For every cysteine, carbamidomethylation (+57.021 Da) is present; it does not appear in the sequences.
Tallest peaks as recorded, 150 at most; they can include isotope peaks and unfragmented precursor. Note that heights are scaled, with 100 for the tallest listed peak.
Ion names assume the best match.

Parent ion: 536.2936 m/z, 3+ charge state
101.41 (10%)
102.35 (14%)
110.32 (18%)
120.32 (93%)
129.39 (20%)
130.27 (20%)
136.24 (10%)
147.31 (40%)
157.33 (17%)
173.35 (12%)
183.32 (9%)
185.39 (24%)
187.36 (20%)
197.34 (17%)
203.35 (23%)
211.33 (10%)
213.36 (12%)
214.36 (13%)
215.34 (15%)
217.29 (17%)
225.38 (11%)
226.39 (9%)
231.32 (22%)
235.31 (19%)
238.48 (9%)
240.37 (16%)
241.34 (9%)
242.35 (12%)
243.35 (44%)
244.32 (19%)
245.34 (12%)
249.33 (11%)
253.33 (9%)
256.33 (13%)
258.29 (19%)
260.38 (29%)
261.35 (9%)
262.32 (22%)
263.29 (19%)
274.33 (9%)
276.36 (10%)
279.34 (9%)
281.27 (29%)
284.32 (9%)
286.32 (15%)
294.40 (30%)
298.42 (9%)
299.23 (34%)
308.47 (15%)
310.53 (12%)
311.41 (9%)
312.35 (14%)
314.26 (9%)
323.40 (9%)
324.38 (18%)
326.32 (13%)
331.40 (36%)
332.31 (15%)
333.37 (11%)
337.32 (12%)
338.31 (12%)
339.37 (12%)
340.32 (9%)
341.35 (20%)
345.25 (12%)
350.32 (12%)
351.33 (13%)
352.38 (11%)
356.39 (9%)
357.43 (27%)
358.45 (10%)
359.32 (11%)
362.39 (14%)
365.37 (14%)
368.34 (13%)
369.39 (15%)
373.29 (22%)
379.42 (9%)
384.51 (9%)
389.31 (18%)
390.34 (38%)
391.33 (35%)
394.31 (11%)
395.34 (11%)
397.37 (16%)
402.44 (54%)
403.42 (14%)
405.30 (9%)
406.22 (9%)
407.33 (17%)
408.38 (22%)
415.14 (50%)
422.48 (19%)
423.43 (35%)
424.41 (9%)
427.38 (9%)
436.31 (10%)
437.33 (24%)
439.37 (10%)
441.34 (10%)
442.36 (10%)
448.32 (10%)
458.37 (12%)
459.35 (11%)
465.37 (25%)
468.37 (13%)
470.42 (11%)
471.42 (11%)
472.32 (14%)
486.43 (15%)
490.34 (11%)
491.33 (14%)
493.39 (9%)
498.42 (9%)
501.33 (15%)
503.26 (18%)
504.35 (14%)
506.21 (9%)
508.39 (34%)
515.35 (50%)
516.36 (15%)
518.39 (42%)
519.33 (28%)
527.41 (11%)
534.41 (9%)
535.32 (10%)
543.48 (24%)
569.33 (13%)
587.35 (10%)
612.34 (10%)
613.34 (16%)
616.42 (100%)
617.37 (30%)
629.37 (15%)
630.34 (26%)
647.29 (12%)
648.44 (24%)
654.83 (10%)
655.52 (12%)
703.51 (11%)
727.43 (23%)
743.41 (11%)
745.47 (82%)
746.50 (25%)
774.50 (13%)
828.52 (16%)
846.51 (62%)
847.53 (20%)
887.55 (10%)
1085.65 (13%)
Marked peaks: y1 at 147.31, b2 at 203.35, b5 at 486.43, b6 at 543.48, b9 at 846.51, b9-H2O++ at 415.14, y2 or b3 at 260.38, b4 or y3 at 373.29, imm. F at 120.32, b9 13C at 847.53
Sequences that fit: {"MAGLLGGVFSDWLLK": "secure"}
Formula: C76H119N17O19S; Theoretical neutral mass: 1605.8589 Da; Error: +0.1 ppm; Share of listed intensity explained: 14%; Cleavages seen: 5 of 14; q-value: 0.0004; Observed mass: 1605.859 Da; Order not shown by the fragments: M1-A2, G3-L5, G7-F9, S10-L14

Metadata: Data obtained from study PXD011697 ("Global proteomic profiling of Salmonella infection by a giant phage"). Cells pelleted, boiled in SDS buffer, separated on 12% SDS-PAGE, each lane cut into six slices, reduced (TCEP), alkylated (iodoacetamide), trypsin digested in gel; HPLC-ESI-MS/MS on Orbitrap Fusion Lumos. The sample: organism: Salmonella enterica serovar Typhimurium; material: cells; medium: M9CA medium with glucose. Digestion was done with trypsin. The experiment used Orbitrap Fusion Lumos as its mass spectrometer. Fragment m/z values are accurate only to about 0.5.